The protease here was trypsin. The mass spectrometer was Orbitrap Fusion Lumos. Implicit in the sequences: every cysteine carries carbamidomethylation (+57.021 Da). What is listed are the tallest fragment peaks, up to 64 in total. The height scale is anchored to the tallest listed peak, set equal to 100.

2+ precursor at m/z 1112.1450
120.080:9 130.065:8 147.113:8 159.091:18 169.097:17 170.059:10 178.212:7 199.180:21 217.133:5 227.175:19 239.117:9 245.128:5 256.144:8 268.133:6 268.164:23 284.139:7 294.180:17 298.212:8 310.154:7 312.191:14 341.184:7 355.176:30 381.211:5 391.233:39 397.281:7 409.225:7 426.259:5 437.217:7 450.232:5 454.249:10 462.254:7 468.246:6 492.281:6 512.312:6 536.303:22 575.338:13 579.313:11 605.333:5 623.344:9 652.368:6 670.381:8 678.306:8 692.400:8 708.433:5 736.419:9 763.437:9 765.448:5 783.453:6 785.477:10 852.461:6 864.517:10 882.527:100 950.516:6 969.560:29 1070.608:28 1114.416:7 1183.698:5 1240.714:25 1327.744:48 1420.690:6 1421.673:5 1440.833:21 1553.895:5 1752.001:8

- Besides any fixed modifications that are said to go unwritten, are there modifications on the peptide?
  No, nothing to report.

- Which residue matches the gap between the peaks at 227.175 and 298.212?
  The spacing comes out at 71.037. That corresponds to alanine (A), residue mass 71.037.

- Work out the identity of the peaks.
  [(147.113, "y1"), (462.254, "y4"), (575.338, "y5"), (785.477, "y7"), (882.527, "y8"), (969.560, "y9"), (1070.608, "y10"), (1183.698, "y11"), (1240.714, "y12"), (1327.744, "y13"), (1440.833, "y14"), (1752.001, "y17"), (227.175, "b2"), (298.212, "b3"), (670.381, "b7"), (783.453, "b8"), (864.517, "y8-H2O"), (652.368, "b7-H2O"), (765.448, "b8-H2O"), (199.180, "a2"), (294.180, "PTL-H2O internal"), (312.191, "PTL internal"), (536.303, "PPLLD internal")]

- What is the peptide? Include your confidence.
  LIASSPTLISGITSPPLLDSIK
Assignment confidence: 0.99

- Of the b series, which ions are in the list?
  b2, b3, b7 and b8.

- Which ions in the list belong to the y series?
  y1, y4, y5, y7, y8, y9, y10, y11, y12, y13, y14 and y17.

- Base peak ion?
  The peak at m/z 882.527 is the ion y8, which here means the last 8 residues (PPLLDSIK), charge 1+.

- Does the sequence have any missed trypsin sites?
  No missed cleavages.